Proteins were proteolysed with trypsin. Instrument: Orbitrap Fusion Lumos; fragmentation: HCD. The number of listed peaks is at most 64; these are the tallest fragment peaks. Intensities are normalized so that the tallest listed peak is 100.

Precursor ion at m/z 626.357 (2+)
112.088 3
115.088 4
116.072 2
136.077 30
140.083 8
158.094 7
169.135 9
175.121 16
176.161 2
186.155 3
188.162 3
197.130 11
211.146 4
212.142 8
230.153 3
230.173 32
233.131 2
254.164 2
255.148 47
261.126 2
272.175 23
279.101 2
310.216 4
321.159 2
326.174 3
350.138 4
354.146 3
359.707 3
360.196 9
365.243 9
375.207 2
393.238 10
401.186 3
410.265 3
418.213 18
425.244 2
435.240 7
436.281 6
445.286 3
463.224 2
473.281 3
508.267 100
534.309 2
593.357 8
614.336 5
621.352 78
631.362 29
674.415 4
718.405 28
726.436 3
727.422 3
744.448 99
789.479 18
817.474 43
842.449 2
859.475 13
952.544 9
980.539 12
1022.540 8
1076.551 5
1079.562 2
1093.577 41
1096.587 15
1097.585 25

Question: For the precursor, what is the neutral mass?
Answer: The neutral mass is 1250.699 Da, from (m/z − 1.00728) × 2.

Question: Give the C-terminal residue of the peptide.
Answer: Arginine, written R.

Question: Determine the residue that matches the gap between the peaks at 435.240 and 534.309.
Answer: A difference of 99.069 is observed; it matches valine (V), residue mass 99.068.

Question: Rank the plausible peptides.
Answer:
* (tmt)-YDLPVYPR (0.99)

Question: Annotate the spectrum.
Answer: 112.088 R-NH3 immonium; 136.077 Y immonium; 158.094 y1-NH3; 169.135 int PV-CO; 175.121 y1; 197.130 int PV; 211.146 int LP; 230.173 tag ion; 233.131 int YP-CO; 254.164 y2-H2O; 255.148 y2-NH3; 261.126 int YP; 272.175 y2; 310.216 int LPV; 326.174 int DLP; 360.196 int PVY; 365.243 a1; 393.238 b1; 418.213 y3-NH3; 425.244 int DLPV; 435.240 y3; 473.281 int LPVY; 508.267 b2; 534.309 y4; 593.357 a3; 614.336 y5-NH3; 621.352 b3; 631.362 y5; 718.405 b4; 727.422 y6-NH3; 744.448 y6; 789.479 a5; 817.474 b5; 842.449 y7-NH3; 859.475 y7; 952.544 a6; 980.539 b6

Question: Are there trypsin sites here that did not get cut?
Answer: The peptide contains none.

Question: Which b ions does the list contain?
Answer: b1, b2, b3, b4, b5 and b6.